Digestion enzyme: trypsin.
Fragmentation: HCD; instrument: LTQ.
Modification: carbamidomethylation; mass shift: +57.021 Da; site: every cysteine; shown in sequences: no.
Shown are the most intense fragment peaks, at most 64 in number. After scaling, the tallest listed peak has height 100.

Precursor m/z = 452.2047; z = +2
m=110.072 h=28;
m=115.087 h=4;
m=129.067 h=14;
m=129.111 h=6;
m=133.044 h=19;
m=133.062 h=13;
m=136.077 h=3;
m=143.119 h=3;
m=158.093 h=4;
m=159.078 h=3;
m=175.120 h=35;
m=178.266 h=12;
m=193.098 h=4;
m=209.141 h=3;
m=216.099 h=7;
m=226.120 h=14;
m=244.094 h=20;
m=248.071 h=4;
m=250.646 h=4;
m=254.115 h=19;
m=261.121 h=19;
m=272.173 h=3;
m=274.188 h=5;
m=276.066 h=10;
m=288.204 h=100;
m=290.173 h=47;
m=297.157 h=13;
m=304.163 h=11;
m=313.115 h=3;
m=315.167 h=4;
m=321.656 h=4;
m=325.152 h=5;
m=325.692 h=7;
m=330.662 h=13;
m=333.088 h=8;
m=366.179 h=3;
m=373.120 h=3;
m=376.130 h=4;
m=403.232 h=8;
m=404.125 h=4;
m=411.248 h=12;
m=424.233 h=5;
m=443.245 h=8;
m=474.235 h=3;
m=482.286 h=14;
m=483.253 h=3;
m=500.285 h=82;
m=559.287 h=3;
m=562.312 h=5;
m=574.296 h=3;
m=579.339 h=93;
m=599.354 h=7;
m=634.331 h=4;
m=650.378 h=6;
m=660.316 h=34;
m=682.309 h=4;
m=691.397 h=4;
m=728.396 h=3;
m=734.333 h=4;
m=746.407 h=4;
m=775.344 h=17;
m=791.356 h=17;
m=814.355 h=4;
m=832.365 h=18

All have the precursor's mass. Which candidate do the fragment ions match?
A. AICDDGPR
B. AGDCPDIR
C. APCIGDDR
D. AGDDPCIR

Candidate B. Match counts for b and y ions: 3 for A, 12 for B, 2 for C and 8 for D.

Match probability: 99%
Fragment matches: 175.120: y1; 288.204: y2; 403.232: y3; 500.285: y4; 250.646: y4++; 660.316: y5; 330.662: y5++; 775.344: y6; 832.365: y7; 129.067: b2; 244.094: b3; 404.125: b4; 158.093: y1-NH3; 321.656: y5-H2O++; 814.355: y7-H2O; 216.099: a3; 376.130: a4; 248.071: int. DC-CO; 276.066: int. DC; 333.088: int. GDC; 373.120: int. DCP; 133.044: immonium C(cam)